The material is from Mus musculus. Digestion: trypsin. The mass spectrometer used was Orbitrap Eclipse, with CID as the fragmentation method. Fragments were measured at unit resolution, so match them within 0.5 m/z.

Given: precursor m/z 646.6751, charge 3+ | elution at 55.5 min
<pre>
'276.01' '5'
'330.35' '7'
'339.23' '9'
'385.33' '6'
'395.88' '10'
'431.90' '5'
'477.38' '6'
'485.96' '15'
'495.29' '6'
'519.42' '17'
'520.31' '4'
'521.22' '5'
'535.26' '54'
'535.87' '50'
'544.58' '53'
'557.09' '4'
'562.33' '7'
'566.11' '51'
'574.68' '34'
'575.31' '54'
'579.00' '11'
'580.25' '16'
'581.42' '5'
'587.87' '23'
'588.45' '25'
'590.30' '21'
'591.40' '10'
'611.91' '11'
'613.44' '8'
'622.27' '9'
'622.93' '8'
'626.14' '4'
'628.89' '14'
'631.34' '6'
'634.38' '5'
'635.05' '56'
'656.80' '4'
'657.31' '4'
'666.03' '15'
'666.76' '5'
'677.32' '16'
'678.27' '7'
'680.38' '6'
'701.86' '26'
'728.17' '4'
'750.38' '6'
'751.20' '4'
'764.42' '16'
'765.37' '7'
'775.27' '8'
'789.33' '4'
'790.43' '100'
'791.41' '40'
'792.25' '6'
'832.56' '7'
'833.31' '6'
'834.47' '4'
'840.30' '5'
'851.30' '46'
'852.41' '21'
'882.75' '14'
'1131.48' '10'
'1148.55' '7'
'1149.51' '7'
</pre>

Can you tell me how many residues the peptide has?
It has 16 residues.

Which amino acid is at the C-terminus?
It is arginine (R).

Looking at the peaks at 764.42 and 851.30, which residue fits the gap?
Peak-to-peak difference 86.88; matches serine (S), residue mass 87.03.

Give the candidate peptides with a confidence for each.
* [+304.2071]-SSTPLPTVSSSAENTR (0.99)

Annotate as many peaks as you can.
mz,ion
276.01,y2
339.23,y6^2 or b4^2
395.88,b5^2
519.42,y4
520.31,y4 isotope
535.26,b8-H2O^2
544.58,b8^2
562.33,b3-H2O
574.68,y11^2
579.00,b9-H2O^2
580.25,b3
581.42,b3 isotope
587.87,b9^2
590.30,y5
591.40,y5 isotope
622.27,y12-H2O^2 or b10-H2O^2
666.03,b11-H2O^2
677.32,y6 or b4
764.42,y7
765.37,y7 isotope
775.27,b13^2
790.43,b5
791.41,b5 isotope
851.30,y8
852.41,y8 isotope
882.75,b15^2
1131.48,y11-NH3
1148.55,y11